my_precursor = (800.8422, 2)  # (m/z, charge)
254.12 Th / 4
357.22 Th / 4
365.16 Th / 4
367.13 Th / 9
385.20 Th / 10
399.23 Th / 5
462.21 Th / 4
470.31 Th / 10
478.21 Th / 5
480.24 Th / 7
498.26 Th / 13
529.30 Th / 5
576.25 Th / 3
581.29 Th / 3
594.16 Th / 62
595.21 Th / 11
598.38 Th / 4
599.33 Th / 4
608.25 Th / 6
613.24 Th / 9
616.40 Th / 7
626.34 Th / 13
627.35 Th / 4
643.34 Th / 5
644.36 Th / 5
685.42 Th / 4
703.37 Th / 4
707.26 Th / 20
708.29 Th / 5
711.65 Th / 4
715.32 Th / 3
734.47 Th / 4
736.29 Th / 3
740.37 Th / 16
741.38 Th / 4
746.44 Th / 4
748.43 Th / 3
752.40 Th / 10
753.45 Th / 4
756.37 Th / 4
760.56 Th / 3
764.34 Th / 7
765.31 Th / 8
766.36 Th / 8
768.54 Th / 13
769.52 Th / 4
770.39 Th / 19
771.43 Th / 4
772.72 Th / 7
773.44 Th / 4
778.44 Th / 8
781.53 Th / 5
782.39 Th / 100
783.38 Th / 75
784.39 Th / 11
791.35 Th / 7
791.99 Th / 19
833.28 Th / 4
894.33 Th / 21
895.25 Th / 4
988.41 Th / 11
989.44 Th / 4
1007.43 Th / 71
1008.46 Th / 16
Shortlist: {"DSHSGEPALLPC[+57.0215]GTC[+57.0215]": "90%"}
PTMs: carbamidomethylation on C12 and carbamidomethylation on C15; Chemical formula: C64H101N19O25S2; Monoisotopic mass: 1599.6657 Da; Bond coverage: 3 of 14; Neutral mass: 1599.670 Da; Residues whose order the peaks leave open: D1-E6, P7-L9, P11-C15
Peak assignments:
1007.43,b10+
594.16,y5+
894.33,b9+
707.26,y6+
791.99,prec-H2O++
1008.46,b10+ isotope
988.41,y9+
613.24,b6+
708.29,y6+ isotope
895.25,b9+ isotope

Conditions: Recorded for this sample: run type: standard; material: synthetic tryptic peptide pool. Mass spectrometer Orbitrap Fusion ETD, fragmentation CID. Fragment m/z values are accurate only to about 0.5. Material: synthetic peptides.